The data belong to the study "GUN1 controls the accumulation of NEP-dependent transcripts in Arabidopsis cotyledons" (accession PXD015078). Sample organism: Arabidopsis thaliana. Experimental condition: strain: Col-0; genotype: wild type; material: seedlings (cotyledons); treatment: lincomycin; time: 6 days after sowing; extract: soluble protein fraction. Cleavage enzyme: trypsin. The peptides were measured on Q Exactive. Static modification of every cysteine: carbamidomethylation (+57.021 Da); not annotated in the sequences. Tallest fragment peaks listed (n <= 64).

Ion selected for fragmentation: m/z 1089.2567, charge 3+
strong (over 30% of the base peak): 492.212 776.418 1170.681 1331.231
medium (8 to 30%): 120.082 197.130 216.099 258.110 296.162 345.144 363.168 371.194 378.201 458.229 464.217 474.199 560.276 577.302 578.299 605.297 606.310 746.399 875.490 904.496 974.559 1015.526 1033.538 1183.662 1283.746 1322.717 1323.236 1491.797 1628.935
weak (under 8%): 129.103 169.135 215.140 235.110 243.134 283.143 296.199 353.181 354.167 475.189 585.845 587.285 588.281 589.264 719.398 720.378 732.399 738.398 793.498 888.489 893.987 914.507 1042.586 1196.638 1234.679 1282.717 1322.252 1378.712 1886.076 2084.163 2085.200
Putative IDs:
- FSQEIPPTPGQPTKEPTFIPVVVGLLDSSGK (prob. 99%)
PTMs: none; Calculated monoisotopic mass: 3264.7282 Da; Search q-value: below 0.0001; Stretches of unproven order: F1-S2, P7-T8, P9-Q11, P12-T13, K14-E15, P16-I19, P20-V21, L26-D27, S28-K31
Peak assignments: F immonium 120.082; y1-H2O 129.103; int PV-CO 169.135; int PV 197.130; int EI-CO 215.140; int SQ 216.099; b2 235.110; int EI 243.134; int QE 258.110; int PGQ 283.143; int PPT 296.162; int PVV 296.199; int SQE 345.144; b3 363.168; int QEI 371.194; y4 378.201; int SQEI 458.229; a4 464.217; b4-H2O 474.199; b4-NH3 475.189; b4 492.212; a5 577.302; int PPTPGQ 578.299; y12++ 585.845; b5-H2O 587.285; b5 605.297; y6 606.310; y7 719.398; y8 776.418; y9 875.490; y10 974.559; y20++ 1042.586; y12 1170.681; y23++ 1183.662; y25++ 1282.717; y26-NH3++ 1322.717; y26++ 1331.231; y16 1628.935; y18 1886.076; y20 2084.163